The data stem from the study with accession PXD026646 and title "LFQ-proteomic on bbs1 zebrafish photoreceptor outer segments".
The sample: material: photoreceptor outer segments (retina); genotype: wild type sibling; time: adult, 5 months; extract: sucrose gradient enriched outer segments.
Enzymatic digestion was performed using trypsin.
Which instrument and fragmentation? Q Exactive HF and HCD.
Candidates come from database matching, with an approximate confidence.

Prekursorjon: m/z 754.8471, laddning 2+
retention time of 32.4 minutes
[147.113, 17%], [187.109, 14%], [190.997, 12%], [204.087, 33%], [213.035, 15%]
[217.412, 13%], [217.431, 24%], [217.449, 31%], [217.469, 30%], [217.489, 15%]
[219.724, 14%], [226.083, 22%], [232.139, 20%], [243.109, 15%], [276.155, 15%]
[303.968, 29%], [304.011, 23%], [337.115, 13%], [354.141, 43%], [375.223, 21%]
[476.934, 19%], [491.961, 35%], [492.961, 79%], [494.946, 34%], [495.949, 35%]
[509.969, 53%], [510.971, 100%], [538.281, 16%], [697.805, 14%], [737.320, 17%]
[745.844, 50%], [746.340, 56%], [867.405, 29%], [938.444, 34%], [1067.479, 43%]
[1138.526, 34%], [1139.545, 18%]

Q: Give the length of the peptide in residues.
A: Residue count: 13.

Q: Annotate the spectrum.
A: 147.113: y1+ +K, 276.155: y2+ +E, 375.223: y3+ +V, 538.281: y4+ +Y, 867.405: y7+ +EAE, 938.444: y8+ +A, 1067.479: y9+ +E, 1138.526: y10+ +A, 243.109: b2+ +QN, 226.083: b2-NH3+, 354.141: b3-NH3+, 745.844: precursor-H2O++, 746.340: precursor-NH3++

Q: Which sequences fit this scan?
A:
#1 QNQAEAEAEYVEK | very high

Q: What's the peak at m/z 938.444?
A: That's y8+ at m/z 938.444, in other words the last 8 residues (AEAEYVEK), charge 1+.

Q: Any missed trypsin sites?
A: None present.

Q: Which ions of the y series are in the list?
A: y1, y2, y3, y4, y7, y8, y9 and y10.